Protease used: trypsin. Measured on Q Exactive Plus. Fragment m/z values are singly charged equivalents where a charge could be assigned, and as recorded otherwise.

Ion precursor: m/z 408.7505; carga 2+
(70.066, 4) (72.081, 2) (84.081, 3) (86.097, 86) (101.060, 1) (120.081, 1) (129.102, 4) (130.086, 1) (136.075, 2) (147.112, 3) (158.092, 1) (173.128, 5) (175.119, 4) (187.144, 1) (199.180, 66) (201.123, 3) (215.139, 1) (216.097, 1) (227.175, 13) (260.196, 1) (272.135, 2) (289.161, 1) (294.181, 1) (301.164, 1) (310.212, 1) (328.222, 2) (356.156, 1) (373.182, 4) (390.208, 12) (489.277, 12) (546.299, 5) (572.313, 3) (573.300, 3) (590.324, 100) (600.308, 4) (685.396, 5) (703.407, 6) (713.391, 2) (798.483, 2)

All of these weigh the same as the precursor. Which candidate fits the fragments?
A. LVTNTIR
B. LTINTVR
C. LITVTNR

C, LITVTNR. b and y ions matched to peaks: 2 for A, 5 for B and 8 for C.

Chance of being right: 0.99
Marked peaks:
y_1	175.119
y_2	289.161
y_3	390.208
y_4	489.277
y_5	590.324
y_6	703.407
b_2	227.175
b_3	328.222
y_1-NH3	158.092
y_2-NH3	272.135
y_3-NH3	373.182
y_5-H2O	572.313
y_5-NH3	573.300
y_6-H2O	685.396
b_3-H2O	310.212
a_2	199.180
internal-TV-CO	173.128
internal-IT-CO	187.144
internal-TV	201.123
internal-IT	215.139
internal-TN	216.097
immonium V	72.081
immonium L/I	86.097